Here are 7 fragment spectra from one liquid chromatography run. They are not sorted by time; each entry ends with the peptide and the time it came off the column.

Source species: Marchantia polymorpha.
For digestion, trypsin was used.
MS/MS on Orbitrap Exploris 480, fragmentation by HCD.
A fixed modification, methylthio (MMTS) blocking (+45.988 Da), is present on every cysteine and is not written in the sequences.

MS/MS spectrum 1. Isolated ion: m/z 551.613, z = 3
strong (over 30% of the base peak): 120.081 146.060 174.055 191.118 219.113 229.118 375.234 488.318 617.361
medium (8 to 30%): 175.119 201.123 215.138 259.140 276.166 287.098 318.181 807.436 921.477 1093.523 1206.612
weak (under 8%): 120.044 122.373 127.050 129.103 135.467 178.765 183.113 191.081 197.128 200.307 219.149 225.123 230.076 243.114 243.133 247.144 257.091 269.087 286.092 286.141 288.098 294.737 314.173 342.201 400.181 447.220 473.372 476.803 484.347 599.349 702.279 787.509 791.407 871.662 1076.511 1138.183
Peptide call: AFVELGDNW[Trp->Kynurenin]ELVTR
Estimated confidence: 90%
Fragment matches: y4 at 488.318, a2 at 191.118, imm F at 120.081, b2 at 219.113, y5 at 617.361, y3 at 375.234, int. VE at 229.118, y2 at 276.166, y9 at 1093.523, y1 at 175.119, int. VT at 201.123, int. EL-CO at 215.138, b3 at 318.181, y2-NH3 at 259.140, y6 at 807.436, y10 at 1206.612, int. GDN at 287.098, y7 at 921.477, int. FV at 247.144, int. LGDN at 400.181, int. FV-CO at 219.149, y5-H2O at 599.349, int. EL-H2O at 225.123, int. VEL at 342.201, b4 at 447.220, int. EL at 243.133, int. LGD at 286.141, int. VT-H2O at 183.113, int. DN at 230.076
Retention time: 105.5 min

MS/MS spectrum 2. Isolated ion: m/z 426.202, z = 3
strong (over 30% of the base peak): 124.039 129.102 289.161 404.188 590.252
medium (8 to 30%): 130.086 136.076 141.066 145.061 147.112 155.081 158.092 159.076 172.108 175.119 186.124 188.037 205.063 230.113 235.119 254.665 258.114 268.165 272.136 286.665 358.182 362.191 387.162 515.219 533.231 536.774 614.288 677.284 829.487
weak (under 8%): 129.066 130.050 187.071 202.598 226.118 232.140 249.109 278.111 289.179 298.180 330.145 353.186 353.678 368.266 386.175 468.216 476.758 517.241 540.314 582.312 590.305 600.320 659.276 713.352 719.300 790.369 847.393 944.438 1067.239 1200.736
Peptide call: GM[Oxidation]KPGLSGEN[Deamidated]GGR
Estimated confidence: 99%
Fragment matches: y4 at 404.188, y3 at 289.161, y6 at 590.252, y7 at 677.284, y5 at 533.231, y1 at 175.119, b2-CH4SO at 141.066, int. SG at 145.061, y4-NH3 at 387.162, int. PG at 155.081, y1-NH3 at 158.092, y5-H2O at 515.219, y11 2+ at 536.774, int. GE-CO at 159.076, b2 at 205.063, y5-H2O 2+ at 258.114, y11 3+ at 358.182, int. PGL at 268.165, y3-NH3 at 272.136, y2 at 232.140, b6 at 600.320, y7-H2O at 659.276, y4-H2O at 386.175, y4 2+ at 202.598, int. GE at 187.071, y8 at 790.369, y9 at 847.393, b6-H2O at 582.312, y10 at 944.438
Retention time: 19.4 min

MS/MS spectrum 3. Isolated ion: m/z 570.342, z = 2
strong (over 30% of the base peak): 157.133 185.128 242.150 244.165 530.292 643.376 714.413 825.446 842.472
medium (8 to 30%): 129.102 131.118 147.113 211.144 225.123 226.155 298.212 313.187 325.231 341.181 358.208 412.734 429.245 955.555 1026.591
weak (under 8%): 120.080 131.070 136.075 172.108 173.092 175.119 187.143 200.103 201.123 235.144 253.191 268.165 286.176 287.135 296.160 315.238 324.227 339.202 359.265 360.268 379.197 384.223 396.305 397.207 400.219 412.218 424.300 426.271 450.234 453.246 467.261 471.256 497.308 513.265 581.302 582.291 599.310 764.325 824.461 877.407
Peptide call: LALQALTANPK
Estimated confidence: 99%
Fragment matches: y7 at 714.413, b2 at 185.128, a2 at 157.133, y2 at 244.165, y6 at 643.376, y8 at 842.472, y5 at 530.292, int. LQ at 242.150, y8-NH3 at 825.446, y6-H2O 2+ at 313.187, y9 at 955.555, y8-H2O 2+ at 412.734, y3 at 358.208, y4 at 429.245, y3-NH3 at 341.181, b3 at 298.212, y10 at 1026.591, y2-H2O at 226.155, y1 at 147.113, y1-H2O at 129.102, int. ALQA at 384.223, y4-NH3 at 412.218, y8-H2O at 824.461, int. QA at 200.103, int. TAN at 287.135, int. ALT-H2O at 268.165, b5 at 497.308, b4 at 426.271, int. LTAN at 400.219, int. ALT at 286.176, y5-NH3 at 513.265, int. QA-CO at 172.108, int. TA at 173.092
Retention time: 66.5 min

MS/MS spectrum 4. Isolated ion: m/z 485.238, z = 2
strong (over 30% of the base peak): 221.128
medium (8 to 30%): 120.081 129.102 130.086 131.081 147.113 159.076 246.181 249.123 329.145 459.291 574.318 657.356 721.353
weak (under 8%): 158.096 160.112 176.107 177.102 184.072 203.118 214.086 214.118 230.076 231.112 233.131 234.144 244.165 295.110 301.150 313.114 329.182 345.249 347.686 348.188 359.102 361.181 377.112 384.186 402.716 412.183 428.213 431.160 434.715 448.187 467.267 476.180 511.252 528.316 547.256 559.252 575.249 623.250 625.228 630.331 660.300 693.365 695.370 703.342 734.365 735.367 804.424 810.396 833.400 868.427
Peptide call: TFM[Oxidation]N[Deamidated]NVVK
Estimated confidence: 90%
Not ruled out: TFM[Oxidation]NN[Deamidated]VVK (5%)
The doubt is over which residue is modified.
Fragment matches (best match): a2 at 221.128, y6 at 721.353, imm F at 120.081, y6-CH4SO at 657.356, y5 at 574.318, y1 at 147.113, y4 at 459.291, y2 at 246.181, y1-H2O at 129.102, y1-NH3 at 130.086, int. N[Deamidated]NV at 329.145, b2 at 249.123, int. M[Oxidation]N[Deamidated]NV at 476.180, int. N[Deamidated]N at 230.076, int. M[Oxidation]N[Deamidated]N at 377.112, y7-CH4SO 2+ at 402.716, y7 2+ at 434.715, y3 at 345.249, y7-CH4SO at 804.424, int. NV at 214.118, y7 at 868.427, b2-H2O at 231.112, y6-CH4SO 2+ at 329.182, int. FM[Oxidation] at 295.110, int. N[Deamidated]NVV at 428.213, b6-CH4SO at 660.300, y6 2+ at 361.181, b5 at 625.228
Retention time: 37.8 min

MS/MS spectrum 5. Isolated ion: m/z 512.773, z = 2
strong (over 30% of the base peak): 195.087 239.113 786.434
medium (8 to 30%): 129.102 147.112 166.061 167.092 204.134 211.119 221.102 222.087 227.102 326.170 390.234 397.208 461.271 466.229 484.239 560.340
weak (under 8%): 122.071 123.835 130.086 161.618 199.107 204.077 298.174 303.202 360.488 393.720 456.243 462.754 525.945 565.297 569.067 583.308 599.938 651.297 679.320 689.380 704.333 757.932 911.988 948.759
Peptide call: THPEVASVGK
Estimated confidence: 99%
Fragment matches: b2 at 239.113, y8 at 786.434, y1-H2O at 129.102, a2 at 211.119, int. PEV at 326.170, int. PE at 227.102, y5 at 461.271, y6 at 560.340, y2 at 204.134, int. PEVA at 397.208, int. PEVAS at 484.239, y1 at 147.112, b2-H2O at 221.102, y4 at 390.234, y3 at 303.202, int. PE-CO at 199.107, y7 at 689.380, y1-NH3 at 130.086, y8 2+ at 393.720, b7-H2O at 704.333, int. PEVASV at 583.308
Retention time: 20.0 min

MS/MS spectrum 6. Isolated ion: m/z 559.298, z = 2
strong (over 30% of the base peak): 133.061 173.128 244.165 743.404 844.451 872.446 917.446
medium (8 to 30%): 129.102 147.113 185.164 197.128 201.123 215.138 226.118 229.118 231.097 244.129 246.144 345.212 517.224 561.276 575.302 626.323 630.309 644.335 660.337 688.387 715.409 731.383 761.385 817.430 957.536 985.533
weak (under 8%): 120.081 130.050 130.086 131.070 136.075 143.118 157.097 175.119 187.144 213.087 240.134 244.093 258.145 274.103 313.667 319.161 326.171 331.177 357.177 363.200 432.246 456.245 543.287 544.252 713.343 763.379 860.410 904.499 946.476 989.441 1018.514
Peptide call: DRGTLTVELN
Estimated confidence: 90%
Fragment matches: b8 at 872.446, y1 at 133.061, a8 at 844.451, b7 at 743.404, b6 at 644.335, y5 at 575.302, y2 at 246.144, a7 at 715.409, b6-H2O at 626.323, y2-NH3 at 229.118, a9 at 957.536, b9 at 985.533, y6 at 688.387, b5 at 543.287, y3-H2O at 357.177, y4-H2O at 456.245, b6-H2O 2+ at 313.667, b7-H2O 2+ at 363.200
Retention time: 66.1 min

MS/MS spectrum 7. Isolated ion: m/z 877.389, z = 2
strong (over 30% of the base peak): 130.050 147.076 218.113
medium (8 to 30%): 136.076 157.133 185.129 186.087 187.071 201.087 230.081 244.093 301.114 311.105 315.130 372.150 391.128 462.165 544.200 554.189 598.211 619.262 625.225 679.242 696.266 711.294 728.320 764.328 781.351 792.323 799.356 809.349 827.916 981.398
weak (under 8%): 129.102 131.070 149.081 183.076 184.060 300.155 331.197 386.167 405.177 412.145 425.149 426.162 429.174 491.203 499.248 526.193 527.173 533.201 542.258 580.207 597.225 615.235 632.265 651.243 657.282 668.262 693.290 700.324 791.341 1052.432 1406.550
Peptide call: YM[Oxidation]NEAALGDANADAIAQ
Estimated confidence: 99%
Fragment matches: y2 at 218.113, y1 at 147.076, y1-NH3 at 130.050, y2-NH3 at 201.087, b7 at 809.349, b6 at 696.266, b4 at 554.189, b5 at 625.225, int. DANA at 372.150, b6-NH3 at 679.242, imm Y at 136.076, int. DAN at 301.114, int. AN at 186.087, b2 at 311.105, int. AL-CO at 157.133, int. NE at 244.093, b7-NH3 at 792.323, int. M[Oxidation]NE at 391.128, int. DA at 187.071, int. NEA at 315.130, int. AL at 185.129, b9 at 981.398, int. M[Oxidation]NEA at 462.165, a7 at 781.351, int. DAI at 300.155, int. NEAA at 386.167, b14-NH3 at 1406.550, y5-H2O at 499.248, a4 at 526.193, b6-CH4SO at 632.265, b10 at 1052.432, y3 at 331.197, b3 at 425.149, b7-H2O at 791.341
Retention time: 75.4 min